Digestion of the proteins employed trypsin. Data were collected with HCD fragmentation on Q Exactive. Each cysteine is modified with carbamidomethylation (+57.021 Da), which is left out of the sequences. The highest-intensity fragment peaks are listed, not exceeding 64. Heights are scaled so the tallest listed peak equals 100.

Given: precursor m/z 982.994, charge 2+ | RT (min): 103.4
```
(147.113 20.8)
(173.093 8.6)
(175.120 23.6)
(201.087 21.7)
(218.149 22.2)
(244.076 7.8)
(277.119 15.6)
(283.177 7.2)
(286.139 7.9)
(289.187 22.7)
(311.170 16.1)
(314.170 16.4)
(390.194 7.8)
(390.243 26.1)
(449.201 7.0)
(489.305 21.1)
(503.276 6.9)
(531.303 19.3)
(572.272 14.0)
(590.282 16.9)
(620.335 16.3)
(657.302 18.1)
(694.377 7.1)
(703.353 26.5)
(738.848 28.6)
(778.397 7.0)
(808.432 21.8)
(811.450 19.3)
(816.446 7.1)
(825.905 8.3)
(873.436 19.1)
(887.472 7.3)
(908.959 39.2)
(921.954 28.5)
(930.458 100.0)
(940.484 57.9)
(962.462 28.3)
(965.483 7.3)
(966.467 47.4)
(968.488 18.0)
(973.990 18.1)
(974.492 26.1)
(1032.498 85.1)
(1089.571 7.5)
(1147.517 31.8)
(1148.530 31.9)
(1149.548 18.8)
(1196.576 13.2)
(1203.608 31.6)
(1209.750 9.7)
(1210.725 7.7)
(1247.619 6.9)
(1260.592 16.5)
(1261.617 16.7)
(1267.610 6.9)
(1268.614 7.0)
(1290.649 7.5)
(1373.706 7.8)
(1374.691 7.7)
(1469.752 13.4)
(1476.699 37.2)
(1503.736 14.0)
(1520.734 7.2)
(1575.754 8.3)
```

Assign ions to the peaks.
147.113 -> y1 | 218.149 -> y2 | 289.187 -> y3 | 489.305 -> y5 | 694.377 -> y13++ | 738.848 -> b13++ | 808.432 -> y15++ | 962.462 -> b8 | 973.990 -> prec-H2O++ | 974.492 -> prec-NH3++ | 1247.619 -> b11 | 1476.699 -> b13 | 1575.754 -> b14

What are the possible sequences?
FSDLDRLDTALNDVTAAK, fairly high, 90%

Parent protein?
Dolichyl-phosphate beta-glucosyltransferase (NEMVEDRAFT_v1g234255, A7RNC0), residues 148 to 165.

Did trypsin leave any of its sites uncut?
The missed-cleavage count is 1, with no cut after R6.

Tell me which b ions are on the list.
b8, b11, b13 and b14.

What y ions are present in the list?
y1, y2, y3, y5, y13 and y15.